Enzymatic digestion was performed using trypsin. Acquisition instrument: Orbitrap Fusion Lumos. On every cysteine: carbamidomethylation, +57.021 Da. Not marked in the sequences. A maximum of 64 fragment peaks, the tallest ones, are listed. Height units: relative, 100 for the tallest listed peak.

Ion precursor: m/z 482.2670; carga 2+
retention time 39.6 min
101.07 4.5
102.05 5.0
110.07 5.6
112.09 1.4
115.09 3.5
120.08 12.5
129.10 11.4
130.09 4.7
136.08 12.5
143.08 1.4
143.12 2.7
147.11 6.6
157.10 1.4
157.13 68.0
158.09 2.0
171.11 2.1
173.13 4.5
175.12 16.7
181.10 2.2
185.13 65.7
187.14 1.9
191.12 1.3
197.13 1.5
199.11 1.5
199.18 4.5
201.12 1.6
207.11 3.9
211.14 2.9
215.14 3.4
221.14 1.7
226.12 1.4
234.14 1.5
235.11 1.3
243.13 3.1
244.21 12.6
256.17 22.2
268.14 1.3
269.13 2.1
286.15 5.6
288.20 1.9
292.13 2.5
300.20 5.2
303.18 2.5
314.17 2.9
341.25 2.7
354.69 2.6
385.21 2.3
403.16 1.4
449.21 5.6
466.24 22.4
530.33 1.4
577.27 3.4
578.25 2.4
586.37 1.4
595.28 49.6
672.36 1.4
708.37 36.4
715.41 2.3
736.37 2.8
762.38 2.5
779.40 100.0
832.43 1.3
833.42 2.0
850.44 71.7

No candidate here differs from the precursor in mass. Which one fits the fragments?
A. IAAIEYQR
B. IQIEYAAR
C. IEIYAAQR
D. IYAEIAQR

IAAIEYQR, candidate A. Matched b and y ions by option: 10 for A, 2 for B, 4 for C and 3 for D.

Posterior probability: 0.99
Ions assigned: 779.40 (y6), 850.44 (y7), 157.13 (a2), 185.13 (b2), 595.28 (y4), 708.37 (y5), 466.24 (y3), 256.17 (b3), 175.12 (y1), 136.08 (Y immonium), 286.15 (y2-NH3), 449.21 (y3-NH3), 102.05 (E immonium), 101.07 (Q immonium), 115.09 (internal AA-CO), 215.14 (internal IE-CO), 577.27 (y4-H2O), 243.13 (internal IE), 314.17 (internal AIE), 354.69 (y5(2+)), 303.18 (y2), 292.13 (internal YQ), 762.38 (y6-NH3), 578.25 (y4-NH3), 385.21 (internal AAIE), 158.09 (y1-NH3), 833.42 (y7-NH3), 112.09 (R-NH3 immonium), 143.08 (internal AA), 832.43 (y7-H2O)